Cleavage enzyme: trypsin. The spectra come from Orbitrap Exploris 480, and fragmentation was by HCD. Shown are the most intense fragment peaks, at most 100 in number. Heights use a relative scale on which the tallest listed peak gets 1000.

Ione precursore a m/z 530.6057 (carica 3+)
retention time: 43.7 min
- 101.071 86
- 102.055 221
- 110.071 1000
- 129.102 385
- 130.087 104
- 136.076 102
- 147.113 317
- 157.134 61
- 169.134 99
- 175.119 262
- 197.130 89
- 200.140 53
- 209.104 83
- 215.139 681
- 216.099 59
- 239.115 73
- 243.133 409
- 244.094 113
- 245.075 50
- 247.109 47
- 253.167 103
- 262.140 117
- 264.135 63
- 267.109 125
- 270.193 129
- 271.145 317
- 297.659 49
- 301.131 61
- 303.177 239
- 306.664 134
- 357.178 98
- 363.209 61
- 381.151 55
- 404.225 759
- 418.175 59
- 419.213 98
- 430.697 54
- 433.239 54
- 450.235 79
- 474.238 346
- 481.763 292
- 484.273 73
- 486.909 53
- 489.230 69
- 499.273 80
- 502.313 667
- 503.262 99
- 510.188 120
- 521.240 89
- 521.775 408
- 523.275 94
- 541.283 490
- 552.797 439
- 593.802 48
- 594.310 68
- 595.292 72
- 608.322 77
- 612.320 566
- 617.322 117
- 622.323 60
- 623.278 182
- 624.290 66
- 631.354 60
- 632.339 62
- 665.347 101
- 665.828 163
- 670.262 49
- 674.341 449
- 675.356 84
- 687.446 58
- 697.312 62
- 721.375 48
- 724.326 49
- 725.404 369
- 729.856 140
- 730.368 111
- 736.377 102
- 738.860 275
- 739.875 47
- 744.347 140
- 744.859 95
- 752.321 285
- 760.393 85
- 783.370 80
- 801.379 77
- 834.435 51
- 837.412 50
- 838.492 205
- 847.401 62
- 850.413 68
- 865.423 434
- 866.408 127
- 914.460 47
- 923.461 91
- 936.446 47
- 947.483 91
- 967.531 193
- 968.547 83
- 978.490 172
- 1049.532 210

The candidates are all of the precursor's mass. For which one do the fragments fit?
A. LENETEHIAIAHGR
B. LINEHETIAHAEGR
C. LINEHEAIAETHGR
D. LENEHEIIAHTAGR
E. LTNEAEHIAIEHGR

D - LENEHEIIAHTAGR. How many b and y ions does each candidate match? 7 for A, 5 for B, 3 for C, 23 for D and 3 for E.

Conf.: firm
Marked peaks: 110.071 -> imm H, 404.225 -> y4, 215.139 -> a2, 612.320 -> y6, 541.283 -> y5, 674.341 -> y12++, 552.797 -> y10++, 243.133 -> b2, 725.404 -> y7, 271.145 -> y5++, 752.321 -> b6, 738.860 -> y13++, 175.119 -> y1, 303.177 -> y3, 102.055 -> imm E, 1049.532 -> b9, 838.492 -> y8, 967.531 -> y9, 623.278 -> b5, 978.490 -> b8, 665.828 -> y12-NH3++, 729.856 -> y13-H2O++, 306.664 -> y6++, 267.109 -> int EH, 617.322 -> y11++, 262.140 -> y5-H2O++, 244.094 -> int EN, 357.178 -> b3, 523.275 -> y5-H2O, 209.104 -> int AH, 608.322 -> y11-H2O++, 239.115 -> int HT, 484.273 -> y9++, 595.292 -> y6-NH3, 594.310 -> y6-H2O, 847.401 -> b7-H2O, 363.209 -> y7++, 216.099 -> int EN-CO, 381.151 -> int NEH, 724.326 -> a6, 297.659 -> y6-H2O++, 593.802 -> b10++